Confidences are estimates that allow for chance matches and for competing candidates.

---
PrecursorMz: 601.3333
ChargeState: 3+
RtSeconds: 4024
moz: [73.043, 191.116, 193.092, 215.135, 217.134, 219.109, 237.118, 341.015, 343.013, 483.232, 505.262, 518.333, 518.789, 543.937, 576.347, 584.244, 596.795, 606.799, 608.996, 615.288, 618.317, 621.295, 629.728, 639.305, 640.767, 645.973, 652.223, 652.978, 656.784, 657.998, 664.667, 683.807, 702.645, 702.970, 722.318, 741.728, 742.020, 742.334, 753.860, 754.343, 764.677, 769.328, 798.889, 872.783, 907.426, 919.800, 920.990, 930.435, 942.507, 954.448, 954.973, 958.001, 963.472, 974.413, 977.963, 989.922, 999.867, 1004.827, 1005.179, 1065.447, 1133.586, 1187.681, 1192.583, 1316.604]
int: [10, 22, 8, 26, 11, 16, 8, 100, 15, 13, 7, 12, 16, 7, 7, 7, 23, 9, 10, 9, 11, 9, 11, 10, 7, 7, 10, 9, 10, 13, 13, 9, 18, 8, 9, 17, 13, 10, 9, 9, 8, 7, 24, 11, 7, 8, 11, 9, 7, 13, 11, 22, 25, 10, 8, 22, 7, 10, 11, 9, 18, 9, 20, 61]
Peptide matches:
- TIAESILINPVINNYK 60%
Peak annotations: 1187.68 is y10, 215.14 is b2

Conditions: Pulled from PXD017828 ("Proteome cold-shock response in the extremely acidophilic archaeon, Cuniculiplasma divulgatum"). Organism of origin: Cuniculiplasma divulgatum. Cells bead-beaten in ammonium bicarbonate with protease inhibitors; RapiGest denaturation, DTT/iodoacetamide, overnight trypsin digestion; glycophosphorylase B standard spiked; nanoACQUITY UPLC with SYNAPT G2-Si label-free quantification. The sample: strain: S5 (JCM 30642T); material: cells; medium: modified DSMZ medium 88. The proteins were cleaved with trypsin.